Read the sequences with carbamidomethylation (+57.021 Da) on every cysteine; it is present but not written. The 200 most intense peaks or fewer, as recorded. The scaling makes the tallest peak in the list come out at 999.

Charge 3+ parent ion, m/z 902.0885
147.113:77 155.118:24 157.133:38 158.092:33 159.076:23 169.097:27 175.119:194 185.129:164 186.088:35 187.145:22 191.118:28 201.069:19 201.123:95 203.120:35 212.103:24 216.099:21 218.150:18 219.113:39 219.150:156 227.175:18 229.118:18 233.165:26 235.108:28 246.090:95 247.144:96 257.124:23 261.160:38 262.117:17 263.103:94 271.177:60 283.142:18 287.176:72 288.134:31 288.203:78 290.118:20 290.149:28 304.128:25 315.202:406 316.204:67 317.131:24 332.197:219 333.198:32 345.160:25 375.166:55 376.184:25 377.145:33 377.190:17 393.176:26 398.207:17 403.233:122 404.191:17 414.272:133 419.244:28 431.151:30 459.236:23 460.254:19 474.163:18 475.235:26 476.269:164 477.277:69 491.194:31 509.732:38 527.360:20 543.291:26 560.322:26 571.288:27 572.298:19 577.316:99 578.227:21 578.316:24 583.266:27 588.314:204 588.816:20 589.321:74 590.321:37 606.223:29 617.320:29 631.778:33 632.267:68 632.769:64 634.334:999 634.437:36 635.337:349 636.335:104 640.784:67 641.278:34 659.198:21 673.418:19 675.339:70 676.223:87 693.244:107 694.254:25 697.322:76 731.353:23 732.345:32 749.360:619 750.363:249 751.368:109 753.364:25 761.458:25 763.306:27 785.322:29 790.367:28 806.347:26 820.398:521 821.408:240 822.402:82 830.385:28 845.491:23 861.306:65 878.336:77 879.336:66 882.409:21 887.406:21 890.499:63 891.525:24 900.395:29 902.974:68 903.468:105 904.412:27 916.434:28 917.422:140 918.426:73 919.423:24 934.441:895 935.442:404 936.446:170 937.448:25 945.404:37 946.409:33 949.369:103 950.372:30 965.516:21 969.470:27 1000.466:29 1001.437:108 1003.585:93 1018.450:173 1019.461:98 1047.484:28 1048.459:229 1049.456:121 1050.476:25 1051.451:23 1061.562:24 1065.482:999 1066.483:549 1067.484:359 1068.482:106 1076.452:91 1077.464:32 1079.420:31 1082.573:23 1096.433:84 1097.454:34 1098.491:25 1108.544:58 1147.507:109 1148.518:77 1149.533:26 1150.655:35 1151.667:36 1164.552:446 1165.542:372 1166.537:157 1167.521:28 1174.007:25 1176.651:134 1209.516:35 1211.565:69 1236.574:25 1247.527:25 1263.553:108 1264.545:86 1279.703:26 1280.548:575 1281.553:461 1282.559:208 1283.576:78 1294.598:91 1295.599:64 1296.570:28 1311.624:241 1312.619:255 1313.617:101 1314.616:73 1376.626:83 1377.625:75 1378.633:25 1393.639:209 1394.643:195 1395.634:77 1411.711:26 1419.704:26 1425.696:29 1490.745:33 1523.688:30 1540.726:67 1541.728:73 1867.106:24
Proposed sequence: IAFAGQSDNNFDIFVMNADGTGMIR, 99%
Modifications: none; Elemental formula: C117H178N32O38S2; Monoisotopic mass: 2703.2421 Da; Precursor mass error: +0.6 ppm; Bond coverage: 21 of 24; Source protein: Tol-Pal system protein TolB (tolB, Q6MRB2); Measured neutral mass: 2703.244 Da; Order taken from the database: I1-A2, S7-D8, F11-D12
Peak annotations: y_1 (175.119); y_2 (288.203); y_3 (419.244); y_4 (476.269); y_5 (577.316); y_6 (634.334); y_7 (749.360); y_8 (820.398); y_9 (934.441); y_10 (1065.482); y_11 (1164.552); y_12 (1311.624); b_2 (185.129); b_3 (332.197); b_4 (403.233); b_5 (460.254); b_6 (588.314); b_8 (790.367); b_9 (904.412); b_10 (1018.450); b_12 (1280.548); b_13 (1393.639); y_1-17 (158.092); y_2-17 (271.177); y_4-17 (459.236); y_7-18 (731.353); y_9-18 (916.434); y_9-17 (917.422); y_10-17 (1048.459); y_12-17 (1294.598); b_6-17 (571.288); b_10-17 (1001.437); b_11-18 (1147.507); b_14-17 (1523.688); a_2 (157.133); a_6 (560.322); int(GT) (159.076); int(GQ) (186.088); int(AF-28) (191.118); int(DI-28) (201.123); int(QS) (216.099); int(AF) (219.113); int(FV-28) (219.150); int(DI) (229.118); int(IF-28) (233.165); int(FD-28) (235.108); int(MN) (246.090); int(FV) (247.144); int(AGQ) (257.124); int(IF) (261.160); int(NF) (262.117); int(FD) (263.103); int(TGM) (290.118); int(AFA) (290.149); int(MNA) (317.131); int(VMN) (345.160); int(FDI) (376.184); int(NFD) (377.145); int(FAGQ) (404.191); int(SDNN) (431.151); b_3 iso1 (333.198); y_4 iso1 (477.277); y_5 iso1 (578.316); b_6 iso1 (589.321); b_6 iso2 (590.321); y_6 iso1 (635.337); y_6 iso2 (636.335); y_7 iso1 (750.363); y_7 iso2 (751.368); y_8 iso1 (821.408); y_9-17 iso1 (918.426); y_9-17 iso2 (919.423); y_9 iso1 (935.442); y_9 iso2 (936.446); y_9 iso3 (937.448); b_10 iso1 (1019.461); y_10-17 iso1 (1049.456); y_10 iso1 (1066.483); y_10 iso2 (1067.484); y_10 iso3 (1068.482); b_11-18 iso1 (1148.518); b_12 iso1 (1281.553); b_12 iso2 (1282.559); y_12-17 iso1 (1295.599); y_12 iso1 (1312.619); y_12 iso2 (1313.617); y_12 iso3 (1314.616); b_13 iso1 (1394.643); b_13 iso2 (1395.634)

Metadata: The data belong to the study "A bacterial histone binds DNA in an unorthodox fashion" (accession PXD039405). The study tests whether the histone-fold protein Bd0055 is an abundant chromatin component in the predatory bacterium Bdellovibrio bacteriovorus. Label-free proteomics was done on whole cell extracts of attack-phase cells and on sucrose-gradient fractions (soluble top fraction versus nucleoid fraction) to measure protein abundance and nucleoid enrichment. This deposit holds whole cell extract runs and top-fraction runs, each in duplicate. Conditions of this sample: organism: Bdellovibrio bacteriovorus; material: cells; extract: whole cell extract; method: Q Exactive, HCD, 120 min gradient. The protein sample was treated with trypsin for digestion. For these spectra the fragmentation method was HCD.